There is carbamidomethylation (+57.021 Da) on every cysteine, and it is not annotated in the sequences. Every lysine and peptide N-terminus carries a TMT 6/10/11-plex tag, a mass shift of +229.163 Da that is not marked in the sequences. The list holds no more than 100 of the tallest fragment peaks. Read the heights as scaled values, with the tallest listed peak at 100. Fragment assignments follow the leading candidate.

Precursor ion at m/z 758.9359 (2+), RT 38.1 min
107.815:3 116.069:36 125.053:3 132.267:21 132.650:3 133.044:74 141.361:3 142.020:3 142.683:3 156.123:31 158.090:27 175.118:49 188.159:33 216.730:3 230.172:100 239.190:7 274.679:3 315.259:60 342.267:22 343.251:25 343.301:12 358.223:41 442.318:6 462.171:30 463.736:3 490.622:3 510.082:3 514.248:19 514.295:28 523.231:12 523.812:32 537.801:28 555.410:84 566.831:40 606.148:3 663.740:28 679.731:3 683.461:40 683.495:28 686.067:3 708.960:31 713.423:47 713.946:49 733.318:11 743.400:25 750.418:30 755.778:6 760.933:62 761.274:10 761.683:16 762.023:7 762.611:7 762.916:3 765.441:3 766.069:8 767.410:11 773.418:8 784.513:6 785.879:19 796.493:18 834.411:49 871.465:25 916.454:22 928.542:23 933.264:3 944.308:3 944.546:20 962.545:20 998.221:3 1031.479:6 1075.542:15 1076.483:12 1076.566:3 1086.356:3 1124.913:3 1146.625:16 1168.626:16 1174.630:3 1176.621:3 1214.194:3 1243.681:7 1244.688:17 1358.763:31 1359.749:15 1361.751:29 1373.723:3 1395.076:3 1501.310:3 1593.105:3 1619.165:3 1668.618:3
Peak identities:
175.118 y1 +R
834.411 y7
1075.542 y9 +LQ
1174.630 y10 +V
343.251 b1 +L
442.318 b2 +V
555.410 b3 +L
683.461 b4 +Q
784.513 b5 +T
944.546 b6 +C
1243.681 b9 +EAV
158.090 y1-NH3
315.259 a1
750.418 prec-NH3 2+
133.044 immonium C(cam)
Peptide: LVLQTCEAVVR
Posterior probability: 99%
Modified residues: only the fixed ones; Chemical formula: C63[13C]4H118N17[15N]O19S; Calculated monoisotopic mass: 1515.8646 Da; Mass error: -4.8 ppm; Share of listed intensity explained: 29%; Bond coverage: 8 of 10; Stretches of unproven order: E7-V9

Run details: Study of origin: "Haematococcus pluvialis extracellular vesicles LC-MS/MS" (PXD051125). EVs isolated from culture medium; proteins extracted with an exosome protein kit, reduced with DTT, alkylated with iodoacetamide, trypsin digested, C18 desalted, TMT labelled, HPLC fractionated, LC-MS/MS, MaxQuant. Experimental condition: organism: Haematococcus pluvialis; material: extracellular vesicles from culture medium; treatment: high light (350 µmol/m2/s) and sodium acetate (45 mM) stress; extract: exosome protein extraction kit, tryptic peptides; method: TMT labelling, HPLC fractionation, LC-MS/MS. The protein sample was treated with trypsin for digestion.